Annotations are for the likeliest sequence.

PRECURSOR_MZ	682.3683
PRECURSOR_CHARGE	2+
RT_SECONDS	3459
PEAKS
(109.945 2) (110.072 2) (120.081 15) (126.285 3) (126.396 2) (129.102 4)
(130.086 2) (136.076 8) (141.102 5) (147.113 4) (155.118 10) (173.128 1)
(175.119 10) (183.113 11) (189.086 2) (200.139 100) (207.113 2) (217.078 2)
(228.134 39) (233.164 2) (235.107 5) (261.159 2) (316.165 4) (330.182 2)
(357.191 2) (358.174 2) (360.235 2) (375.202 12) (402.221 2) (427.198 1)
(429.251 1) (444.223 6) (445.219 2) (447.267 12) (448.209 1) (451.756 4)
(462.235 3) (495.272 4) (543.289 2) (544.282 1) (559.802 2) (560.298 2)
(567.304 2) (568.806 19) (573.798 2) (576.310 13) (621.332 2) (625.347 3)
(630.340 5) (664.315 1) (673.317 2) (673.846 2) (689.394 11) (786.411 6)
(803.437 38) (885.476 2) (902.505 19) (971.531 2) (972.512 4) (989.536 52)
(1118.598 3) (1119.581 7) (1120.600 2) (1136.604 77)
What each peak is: y_1 = 175.119, y_3 = 360.235, y_4 = 447.267, y_5 = 576.310, y_6 = 689.394, y_7 = 803.437, y_7²⁺ = 402.221, y_8 = 902.505, y_8²⁺ = 451.756, y_9 = 989.536, y_9²⁺ = 495.272, y_10 = 1136.604, y_10²⁺ = 568.806, y_11²⁺ = 625.347, b_2 = 228.134, b_3 = 375.202, b_4 = 462.235, y_7-NH3 = 786.411, y_8-NH3 = 885.476, y_9-H2O = 971.531, y_9-NH3 = 972.512, y_10-H2O = 1118.598, y_10-NH3 = 1119.581, y_10-H2O²⁺ = 559.802, y_10-NH3²⁺ = 560.298, b_3-H2O = 357.191, b_3-NH3 = 358.174, b_4-H2O = 444.223, b_5-H2O = 543.289, b_5-NH3 = 544.282, a_2 = 200.139, internal FS-CO = 207.113, internal IF-CO = 233.164, internal FS = 235.107, internal IF = 261.159, imm. F = 120.081
Candidate: NIFSVNLESGKR (99%)
Modified residues: none; Calculated mass: 1362.7256 Da; Precursor error: -2.6 ppm; Backbone bonds with an ion: 10 of 11; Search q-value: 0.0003; Order not shown by the fragments: G10-K11

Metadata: Source organism: Segatella baroniae B14. The sample: strain: B14; material: cells; medium: M2-B. The protein sample was treated with trypsin for digestion. Mass spectrometer: Q Exactive HF. Fragmentation method: HCD.